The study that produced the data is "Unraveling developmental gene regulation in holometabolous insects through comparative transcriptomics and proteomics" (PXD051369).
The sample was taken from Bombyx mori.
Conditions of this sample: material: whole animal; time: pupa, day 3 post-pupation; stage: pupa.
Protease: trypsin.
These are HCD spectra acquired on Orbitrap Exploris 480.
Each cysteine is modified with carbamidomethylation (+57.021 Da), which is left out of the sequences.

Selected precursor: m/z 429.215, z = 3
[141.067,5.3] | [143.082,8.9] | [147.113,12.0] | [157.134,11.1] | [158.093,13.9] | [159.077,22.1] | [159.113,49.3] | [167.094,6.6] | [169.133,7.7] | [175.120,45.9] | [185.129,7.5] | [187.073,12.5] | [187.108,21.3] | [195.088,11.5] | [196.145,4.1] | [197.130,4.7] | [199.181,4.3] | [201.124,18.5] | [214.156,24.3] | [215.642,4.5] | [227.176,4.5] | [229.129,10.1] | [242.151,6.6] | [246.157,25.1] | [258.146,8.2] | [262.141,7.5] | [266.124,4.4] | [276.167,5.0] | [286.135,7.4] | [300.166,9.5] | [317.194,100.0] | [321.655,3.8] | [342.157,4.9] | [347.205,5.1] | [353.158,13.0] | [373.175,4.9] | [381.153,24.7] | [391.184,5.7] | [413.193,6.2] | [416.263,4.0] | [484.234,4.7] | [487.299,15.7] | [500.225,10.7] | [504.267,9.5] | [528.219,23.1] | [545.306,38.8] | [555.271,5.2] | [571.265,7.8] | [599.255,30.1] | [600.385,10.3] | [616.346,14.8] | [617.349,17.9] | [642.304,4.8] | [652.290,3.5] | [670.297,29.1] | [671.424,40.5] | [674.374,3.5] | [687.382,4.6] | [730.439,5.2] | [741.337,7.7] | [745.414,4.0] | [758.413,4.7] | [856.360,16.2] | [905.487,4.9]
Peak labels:
175.120 → y_1
246.157 → y_2
317.194 → y_3
215.642 → y_4++
545.306 → y_5
616.346 → y_6
687.382 → y_7
758.413 → y_8
905.487 → y_9
187.073 → b_2
381.153 → b_4
528.219 → b_5
599.255 → b_6
670.297 → b_7
741.337 → b_8
856.360 → b_9
158.093 → y_1-NH3
229.129 → y_2-NH3
300.166 → y_3-NH3
652.290 → b_7-H2O
159.077 → a_2
353.158 → a_4
500.225 → a_5
571.265 → a_6
642.304 → a_7
143.082 → int AA
157.134 → int IA-CO
167.094 → int GH-CO
185.129 → int IA
195.088 → int GH
266.124 → int AGH
342.157 → int GHF
413.193 → int AGHF
Top hit: DAGHFAAADIAAR (confidence 99%)
Modified residues: none
Intensity explained: 62%
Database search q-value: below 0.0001
Precursor neutral mass: 1284.623 Da
Stretches of unproven order: D1-A2, G3-H4